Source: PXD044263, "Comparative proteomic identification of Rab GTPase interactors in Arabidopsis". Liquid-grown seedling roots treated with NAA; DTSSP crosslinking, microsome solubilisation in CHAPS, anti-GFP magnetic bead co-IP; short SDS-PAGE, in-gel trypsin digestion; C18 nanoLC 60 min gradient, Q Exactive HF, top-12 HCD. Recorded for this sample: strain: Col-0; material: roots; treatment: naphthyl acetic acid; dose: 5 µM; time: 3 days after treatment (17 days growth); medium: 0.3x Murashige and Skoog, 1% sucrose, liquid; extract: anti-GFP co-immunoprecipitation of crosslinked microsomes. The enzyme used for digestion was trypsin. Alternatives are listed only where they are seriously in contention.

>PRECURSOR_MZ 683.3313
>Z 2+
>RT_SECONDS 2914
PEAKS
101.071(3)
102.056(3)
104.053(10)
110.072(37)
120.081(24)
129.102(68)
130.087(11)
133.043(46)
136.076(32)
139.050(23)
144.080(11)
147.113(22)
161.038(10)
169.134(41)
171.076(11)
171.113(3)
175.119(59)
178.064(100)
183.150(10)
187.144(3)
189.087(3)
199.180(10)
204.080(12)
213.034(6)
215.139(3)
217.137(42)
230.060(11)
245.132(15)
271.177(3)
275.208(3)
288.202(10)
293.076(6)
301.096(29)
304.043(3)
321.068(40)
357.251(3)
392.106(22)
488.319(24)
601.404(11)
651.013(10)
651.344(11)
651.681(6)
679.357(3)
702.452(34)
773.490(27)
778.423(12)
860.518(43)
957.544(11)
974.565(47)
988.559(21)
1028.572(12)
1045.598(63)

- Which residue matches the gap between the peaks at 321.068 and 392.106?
  A difference of 71.038 is observed; it matches alanine (A), residue mass 71.037.

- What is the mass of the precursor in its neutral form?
  1364.648 Da; that is (m/z − 1.00728) times 2.

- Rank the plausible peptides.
  - C(+57.02)C(+57.02)ANSATISIIR - 99%

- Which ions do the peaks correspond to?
  a1 = 133.043, y1 = 175.119, internal-TI-28 = 187.144, internal-TI = 215.139, y2-17 = 271.177, y2 = 288.202, a2 = 293.076, b2 = 321.068, b3 = 392.106, y4 = 488.319, y5 = 601.404, y6 = 702.452, y7 = 773.490, y8 = 860.518, y9-17 = 957.544, y9 = 974.565, y10-17 = 1028.572, y10 = 1045.598

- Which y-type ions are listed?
  y1, y2, y4, y5, y6, y7, y8, y9 and y10.

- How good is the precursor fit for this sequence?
  We calculate m/z 683.3343, so the error is -4.4 ppm.